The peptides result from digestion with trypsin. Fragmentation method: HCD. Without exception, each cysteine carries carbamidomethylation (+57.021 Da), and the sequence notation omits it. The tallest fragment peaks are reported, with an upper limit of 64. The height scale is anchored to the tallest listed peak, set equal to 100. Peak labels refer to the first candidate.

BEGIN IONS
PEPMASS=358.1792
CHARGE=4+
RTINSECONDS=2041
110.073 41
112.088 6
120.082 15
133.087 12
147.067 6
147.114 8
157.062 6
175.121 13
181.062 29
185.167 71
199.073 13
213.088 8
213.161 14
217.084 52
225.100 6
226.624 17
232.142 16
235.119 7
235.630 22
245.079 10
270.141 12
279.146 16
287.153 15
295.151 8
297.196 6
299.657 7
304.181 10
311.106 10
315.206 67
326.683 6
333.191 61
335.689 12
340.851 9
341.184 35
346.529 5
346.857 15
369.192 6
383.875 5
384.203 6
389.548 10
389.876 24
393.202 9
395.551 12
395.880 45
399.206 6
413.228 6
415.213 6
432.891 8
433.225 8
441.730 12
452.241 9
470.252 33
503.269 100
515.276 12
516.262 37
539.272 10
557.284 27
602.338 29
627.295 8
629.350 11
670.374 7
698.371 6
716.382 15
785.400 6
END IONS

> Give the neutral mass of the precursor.
1428.688 Da, the result of (m/z minus 1.00728) times 4.

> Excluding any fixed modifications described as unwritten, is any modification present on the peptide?
Yes; deamidation on N6.

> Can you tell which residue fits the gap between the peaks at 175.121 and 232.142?
The gap is 57.021, which matches glycine (G), residue mass 57.021.

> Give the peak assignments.
333.191 [y3], 217.084 [a2], 395.880 [y10(3+)], 110.073 [imm(H)], 516.262 [FRPN[+0.9840] internal], 470.252 [y4], 557.284 [y5], 235.630 [y4(2+)], 226.624 [y4-18(2+)], 232.142 [y2], 279.146 [y5(2+)], 346.857 [y9(3+)], 120.082 [imm(F)], 175.121 [y1], 441.730 [y8(2+)], 270.141 [y5-18(2+)], 335.689 [y6(2+)], 245.079 [b2], 539.272 [y5-18], 304.181 [FR internal], 393.202 [y7(2+)], 452.241 [y4-18], 433.225 [EFR internal], 213.088 [PN[+0.9840] internal], 627.295 [b5-18], 670.374 [y6], 326.683 [y6-18(2+)], 415.213 [EFR-18 internal], 112.088 [imm(R-17)], 384.203 [y7-18(2+)], 369.192 [RPN[+0.9840] internal], 225.100 [SH internal], 785.400 [y7]

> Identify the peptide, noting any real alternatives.
DEFRPN[+0.9840]LSHTGR - confident

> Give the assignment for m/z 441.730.
The ion y8(2+) accounts for m/z 441.730: the last 8 residues (PNLSHTGR), charge 2+.

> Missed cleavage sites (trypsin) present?
No.